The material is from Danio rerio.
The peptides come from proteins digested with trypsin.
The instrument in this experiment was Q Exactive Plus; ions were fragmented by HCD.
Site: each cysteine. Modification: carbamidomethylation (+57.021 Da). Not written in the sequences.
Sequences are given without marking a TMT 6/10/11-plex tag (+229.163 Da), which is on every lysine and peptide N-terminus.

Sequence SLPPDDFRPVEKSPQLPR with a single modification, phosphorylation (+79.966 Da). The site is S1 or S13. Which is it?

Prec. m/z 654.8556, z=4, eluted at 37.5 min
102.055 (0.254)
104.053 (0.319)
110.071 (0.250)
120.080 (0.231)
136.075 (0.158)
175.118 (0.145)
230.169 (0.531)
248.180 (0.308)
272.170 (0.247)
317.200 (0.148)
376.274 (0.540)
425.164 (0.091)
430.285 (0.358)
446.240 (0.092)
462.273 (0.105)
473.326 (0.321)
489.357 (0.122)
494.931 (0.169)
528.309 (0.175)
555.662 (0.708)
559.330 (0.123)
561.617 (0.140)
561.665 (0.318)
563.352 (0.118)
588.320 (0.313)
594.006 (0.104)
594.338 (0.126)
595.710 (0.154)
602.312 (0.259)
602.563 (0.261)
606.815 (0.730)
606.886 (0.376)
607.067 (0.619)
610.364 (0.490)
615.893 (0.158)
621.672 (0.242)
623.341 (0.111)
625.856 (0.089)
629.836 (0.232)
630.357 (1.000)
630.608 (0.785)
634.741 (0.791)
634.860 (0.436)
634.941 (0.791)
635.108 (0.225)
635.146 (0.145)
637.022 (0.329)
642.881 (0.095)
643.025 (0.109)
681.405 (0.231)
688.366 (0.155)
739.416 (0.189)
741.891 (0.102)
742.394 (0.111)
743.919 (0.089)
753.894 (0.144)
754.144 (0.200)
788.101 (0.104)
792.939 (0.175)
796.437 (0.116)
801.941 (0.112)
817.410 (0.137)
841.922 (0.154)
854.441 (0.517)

ion(s): b(2) at 430.285, y(12)+++ at 588.320 and b(6) at 854.441 | fits: S13 | does not fit: S1. The modified site is S13, giving SLPPDDFRPVEKS(+79.97)PQLPR.

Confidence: almost certain
Annotation:
parent-H3PO4++++ 630.36
parent-H3PO4++++ iso1 630.61
tag ion 230.17
b(6) 854.44
y(5) 610.36
b(2) 430.29
y(12)+++ 588.32
immonium E 102.06
y(2) 272.17
y(10)-H3PO4++ 681.41
immonium F 120.08
b(5) 739.42
b(1) 317.20
y(1) 175.12
b(11)++ iso1 742.39
b(11)++ 741.89
int. PPDD 425.16